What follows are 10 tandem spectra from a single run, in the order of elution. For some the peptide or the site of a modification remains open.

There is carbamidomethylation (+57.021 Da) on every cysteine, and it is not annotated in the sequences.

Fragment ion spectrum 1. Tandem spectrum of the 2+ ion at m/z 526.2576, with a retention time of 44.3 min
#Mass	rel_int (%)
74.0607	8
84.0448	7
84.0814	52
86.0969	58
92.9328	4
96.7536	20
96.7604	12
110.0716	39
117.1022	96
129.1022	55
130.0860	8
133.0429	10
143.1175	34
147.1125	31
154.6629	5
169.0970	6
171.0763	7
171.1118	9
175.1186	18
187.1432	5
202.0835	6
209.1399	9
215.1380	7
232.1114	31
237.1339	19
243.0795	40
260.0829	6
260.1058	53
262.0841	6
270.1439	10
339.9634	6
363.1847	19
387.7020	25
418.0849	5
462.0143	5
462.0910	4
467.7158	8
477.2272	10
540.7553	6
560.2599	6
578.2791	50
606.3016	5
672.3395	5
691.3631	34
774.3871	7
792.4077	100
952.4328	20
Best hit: VCTITNSEK, 99%
Theoretical neutral mass: 1050.5016 Da; Precursor error: -0.9 ppm; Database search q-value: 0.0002; Protein match: Methyltransferase type 11 domain-containing protein (TRIADDRAFT_61353, B3SAR5)
Assigned peaks: 147.1125: y_1; 363.1847: y_3; 477.2272: y_4; 578.2791: y_5; 691.3631: y_6; 792.4077: y_7; 952.4328: y_8; 260.1058: b_2; 129.1022: y_1-H2O; 130.0860: y_1-NH3; 560.2599: y_5-H2O; 774.3871: y_7-H2O; 387.7020: y_7-H2O++; 467.7158: y_8-H2O++; 232.1114: a_2; 187.1432: int TI-CO; 202.0835: int NS; 215.1380: int TI; 262.0841: int CT; 74.0607: imm T; 84.0448: imm E-H2O; 84.0814: imm K-NH3; 86.0969: imm L/I; 133.0429: imm C(cam)

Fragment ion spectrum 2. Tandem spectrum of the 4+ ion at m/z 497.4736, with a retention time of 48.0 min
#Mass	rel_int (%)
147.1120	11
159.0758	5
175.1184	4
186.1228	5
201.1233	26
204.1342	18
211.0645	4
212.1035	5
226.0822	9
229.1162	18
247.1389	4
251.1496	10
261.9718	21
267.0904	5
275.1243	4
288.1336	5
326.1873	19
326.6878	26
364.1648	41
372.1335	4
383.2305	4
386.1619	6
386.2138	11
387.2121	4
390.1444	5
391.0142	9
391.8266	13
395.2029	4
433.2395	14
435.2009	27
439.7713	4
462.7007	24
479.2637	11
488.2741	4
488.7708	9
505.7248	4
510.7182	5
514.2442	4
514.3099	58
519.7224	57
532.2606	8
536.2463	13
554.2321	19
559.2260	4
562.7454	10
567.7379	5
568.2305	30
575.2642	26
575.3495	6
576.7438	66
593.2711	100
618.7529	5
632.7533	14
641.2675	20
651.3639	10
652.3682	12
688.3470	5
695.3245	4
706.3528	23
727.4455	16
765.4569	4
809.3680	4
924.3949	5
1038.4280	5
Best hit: TGVHHYGGDNNELGTACGK, 99%
Theoretical neutral mass: 1985.8650 Da; Precursor error: +0.2 ppm; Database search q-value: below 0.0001; Protein match: Large ribosomal subunit protein eL30 (TRIADDRAFT_64110, B3S295)
Assigned peaks: 147.1120: y_1; 204.1342: y_2; 364.1648: y_3; 435.2009: y_4; 536.2463: y_5; 593.2711: y_6; 706.3528: y_7; 159.0758: b_2; 395.2029: b_4; 532.2606: b_5; 695.3245: b_6; 809.3680: b_8; 924.3949: b_9; 462.7007: b_9++; 1038.4280: b_10; 519.7224: b_10++; 576.7438: b_11++; 641.2675: b_12++; 186.1228: y_2-H2O; 575.2642: y_6-H2O; 288.1336: y_6-H2O++; 688.3470: y_7-H2O; 510.7182: b_10-H2O++; 567.7379: b_11-H2O++; 568.2305: b_11-NH3++; 632.7533: b_12-NH3++; 275.1243: int HH; 390.1444: int GTAC

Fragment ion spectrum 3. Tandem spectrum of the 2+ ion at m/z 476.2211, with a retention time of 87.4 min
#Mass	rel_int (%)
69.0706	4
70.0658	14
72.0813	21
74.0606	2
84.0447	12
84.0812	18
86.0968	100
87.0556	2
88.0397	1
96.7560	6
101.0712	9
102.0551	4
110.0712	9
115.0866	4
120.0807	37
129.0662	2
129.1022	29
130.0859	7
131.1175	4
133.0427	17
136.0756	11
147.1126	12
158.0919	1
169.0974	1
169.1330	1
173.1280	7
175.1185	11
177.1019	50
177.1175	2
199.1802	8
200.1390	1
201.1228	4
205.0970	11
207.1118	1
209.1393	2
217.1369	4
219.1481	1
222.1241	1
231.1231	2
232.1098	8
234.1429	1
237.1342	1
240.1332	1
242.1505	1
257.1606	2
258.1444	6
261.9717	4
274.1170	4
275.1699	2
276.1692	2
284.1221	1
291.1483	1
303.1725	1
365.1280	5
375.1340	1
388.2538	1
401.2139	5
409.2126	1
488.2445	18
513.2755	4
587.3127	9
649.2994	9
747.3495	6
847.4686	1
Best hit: GFCVSPER, 98%
Theoretical neutral mass: 950.4280 Da; Precursor error: -0.4 ppm; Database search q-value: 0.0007; Protein match: Aminotransferase class I/classII large domain-containing protein (TRIADDRAFT_53439, B3RP84)
Assigned peaks: 175.1185: y_1; 401.2139: y_3; 488.2445: y_4; 587.3127: y_5; 747.3495: y_6; 205.0970: b_2; 365.1280: b_3; 158.0919: y_1-NH3; 177.1019: a_2; 70.0658: imm P; 72.0813: imm V; 84.0447: imm E-H2O; 102.0551: imm E; 120.0807: imm F; 133.0427: imm C(cam)

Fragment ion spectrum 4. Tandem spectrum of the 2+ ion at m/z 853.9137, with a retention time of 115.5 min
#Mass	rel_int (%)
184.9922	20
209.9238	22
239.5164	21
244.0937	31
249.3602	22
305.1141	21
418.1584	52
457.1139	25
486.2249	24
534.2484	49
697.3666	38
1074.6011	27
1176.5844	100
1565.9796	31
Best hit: SSDQISVNQTIGTDNK, 60%
Assigned peaks: 534.2484: y_5; 1176.5844: y_11; 418.1584: b_4; 244.0937: int DQ

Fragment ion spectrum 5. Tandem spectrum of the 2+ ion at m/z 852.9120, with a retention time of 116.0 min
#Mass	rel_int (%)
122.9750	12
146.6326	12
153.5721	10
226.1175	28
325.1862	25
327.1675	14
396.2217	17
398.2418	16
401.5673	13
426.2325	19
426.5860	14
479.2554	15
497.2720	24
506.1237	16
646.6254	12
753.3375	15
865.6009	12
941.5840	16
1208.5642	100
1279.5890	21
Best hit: TPQVAPAATDAESYQR, 60%
Assigned peaks: 1208.5642: y_11; 1279.5890: y_12; 327.1675: b_3; 426.2325: b_4; 497.2720: b_5; 479.2554: b_5-H2O; 398.2418: a_4; 226.1175: int PQ; 325.1862: int PQV; 396.2217: int PQVA

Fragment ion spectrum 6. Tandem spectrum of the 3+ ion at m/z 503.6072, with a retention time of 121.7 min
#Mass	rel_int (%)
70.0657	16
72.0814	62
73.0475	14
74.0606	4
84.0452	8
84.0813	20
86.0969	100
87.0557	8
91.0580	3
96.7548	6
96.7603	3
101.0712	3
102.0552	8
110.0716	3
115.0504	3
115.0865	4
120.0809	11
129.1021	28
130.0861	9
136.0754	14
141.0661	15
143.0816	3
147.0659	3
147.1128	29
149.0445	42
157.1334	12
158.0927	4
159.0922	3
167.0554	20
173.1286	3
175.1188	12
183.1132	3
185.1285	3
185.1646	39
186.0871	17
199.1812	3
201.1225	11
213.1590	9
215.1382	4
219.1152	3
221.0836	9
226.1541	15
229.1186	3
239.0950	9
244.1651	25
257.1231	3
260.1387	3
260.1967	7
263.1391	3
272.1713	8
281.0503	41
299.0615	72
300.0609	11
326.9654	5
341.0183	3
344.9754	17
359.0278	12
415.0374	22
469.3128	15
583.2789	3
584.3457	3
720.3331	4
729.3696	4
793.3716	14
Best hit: GGAALDLNNVDPKPK, 99%
Theoretical neutral mass: 1507.7995 Da; Precursor error: +0.2 ppm; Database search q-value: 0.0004; Protein match: AAA+ ATPase domain-containing protein (TRIADDRAFT_56504, B3RYB9)
Assigned peaks: 147.1128: y_1; 74.0606: y_1++; 244.1651: y_2; 469.3128: y_4; 584.3457: y_5; 115.0504: b_2; 186.0871: b_3; 257.1231: b_4; 129.1021: y_1-H2O; 130.0861: y_1-NH3; 226.1541: y_2-H2O; 87.0557: a_2; 158.0927: a_3; 70.0657: imm P; 72.0814: imm V; 84.0813: imm K-NH3; 86.0969: imm L/I

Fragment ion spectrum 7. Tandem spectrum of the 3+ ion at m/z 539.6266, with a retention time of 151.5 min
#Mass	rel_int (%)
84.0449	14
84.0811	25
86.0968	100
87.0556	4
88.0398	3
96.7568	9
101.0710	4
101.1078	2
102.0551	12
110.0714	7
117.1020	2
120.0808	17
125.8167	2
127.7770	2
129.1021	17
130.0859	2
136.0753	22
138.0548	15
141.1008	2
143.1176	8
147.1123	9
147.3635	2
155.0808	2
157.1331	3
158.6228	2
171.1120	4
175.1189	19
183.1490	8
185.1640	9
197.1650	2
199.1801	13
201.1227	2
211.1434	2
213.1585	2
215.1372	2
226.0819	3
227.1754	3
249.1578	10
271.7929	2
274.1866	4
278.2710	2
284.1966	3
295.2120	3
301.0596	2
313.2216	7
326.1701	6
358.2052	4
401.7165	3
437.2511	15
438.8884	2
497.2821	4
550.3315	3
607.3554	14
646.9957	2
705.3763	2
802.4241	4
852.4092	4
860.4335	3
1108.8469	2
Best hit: KAIPLDENEGIYVR, 90%
Theoretical neutral mass: 1615.8570 Da; Precursor error: +0.6 ppm; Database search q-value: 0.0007; Protein match: Major vault protein (TRIADDRAFT_64160, B3S4E2)
Assigned peaks: 175.1189: y_1; 274.1866: y_2; 437.2511: y_3; 550.3315: y_4; 607.3554: y_5; 313.2216: b_3; 295.2120: b_3-H2O; 101.1078: a_1; 143.1176: int GI-CO; 171.1120: int GI; 183.1490: int IP-CO; 211.1434: int IP; 326.1701: int PLD; 84.0449: imm E-H2O; 84.0811: imm K-NH3; 86.0968: imm L/I; 87.0556: imm N; 88.0398: imm D; 102.0551: imm E; 136.0753: imm Y

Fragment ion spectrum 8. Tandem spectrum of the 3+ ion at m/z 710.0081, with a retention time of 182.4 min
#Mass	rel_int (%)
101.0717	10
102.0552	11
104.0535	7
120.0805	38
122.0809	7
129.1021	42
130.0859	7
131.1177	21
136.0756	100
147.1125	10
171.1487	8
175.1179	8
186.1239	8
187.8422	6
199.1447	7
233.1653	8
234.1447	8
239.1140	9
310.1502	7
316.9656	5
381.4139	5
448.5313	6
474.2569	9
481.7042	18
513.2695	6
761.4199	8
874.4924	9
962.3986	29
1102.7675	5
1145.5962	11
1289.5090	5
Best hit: KFIAVSDIYEPSDDGQESK, 90%
Theoretical neutral mass: 2127.0008 Da; Precursor error: +0.8 ppm; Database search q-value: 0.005; Protein match: Rab GDP dissociation inhibitor (TRIADDRAFT_35792, B3RUT3)
Assigned peaks: 147.1125: y_1; 234.1447: y_2; 962.3986: y_9; 481.7042: y_9++; 761.4199: b_7; 874.4924: b_8; 129.1021: y_1-H2O; 130.0859: y_1-NH3; 186.1239: b_3-H2O++; 101.0717: imm Q; 102.0552: imm E; 120.0805: imm F; 136.0756: imm Y

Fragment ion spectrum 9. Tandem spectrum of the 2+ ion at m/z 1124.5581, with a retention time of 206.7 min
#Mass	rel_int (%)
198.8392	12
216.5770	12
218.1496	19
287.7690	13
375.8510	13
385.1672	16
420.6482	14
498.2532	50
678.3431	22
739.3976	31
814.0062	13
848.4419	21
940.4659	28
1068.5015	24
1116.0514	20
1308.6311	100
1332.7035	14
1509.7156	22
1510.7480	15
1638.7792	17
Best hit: LPTGEIQSNPSFEGLSTSNAAK, 90%
Theoretical neutral mass: 2247.1019 Da; Precursor error: -0.1 ppm; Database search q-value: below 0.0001; Protein match: Radial spoke head protein 9 homolog (TRIADDRAFT_26904, B3S0N2)
Assigned peaks: 218.1496: y_2; 678.3431: y_7; 848.4419: y_9; 1308.6311: y_13; 1509.7156: y_15; 498.2532: b_5; 739.3976: b_7; 940.4659: b_9; 1116.0514: prec-NH3++; 385.1672: int PTGE

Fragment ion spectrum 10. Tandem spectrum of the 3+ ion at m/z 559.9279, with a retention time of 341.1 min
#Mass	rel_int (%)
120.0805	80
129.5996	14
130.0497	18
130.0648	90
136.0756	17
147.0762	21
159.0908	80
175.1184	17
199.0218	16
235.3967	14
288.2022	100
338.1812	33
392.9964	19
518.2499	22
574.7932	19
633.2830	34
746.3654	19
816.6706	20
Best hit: SHICFWTIDDDLR, 99%
Theoretical neutral mass: 1676.7617 Da; Precursor error: +0.1 ppm; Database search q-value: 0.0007; Protein match: Uncharacterized protein (TRIADDRAFT_63428, B3SAR2)
Assigned peaks: 175.1184: y_1; 288.2022: y_2; 518.2499: y_4; 633.2830: y_5; 746.3654: y_6; 338.1812: b_3; 120.0805: imm F; 159.0908: imm W

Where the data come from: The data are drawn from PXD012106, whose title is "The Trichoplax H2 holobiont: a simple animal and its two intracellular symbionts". The sample was taken from Trichoplax sp. H2. Recorded for this sample: material: whole animals. Peptides were generated by digestion with trypsin. Instrument and fragmentation method: Q Exactive, HCD.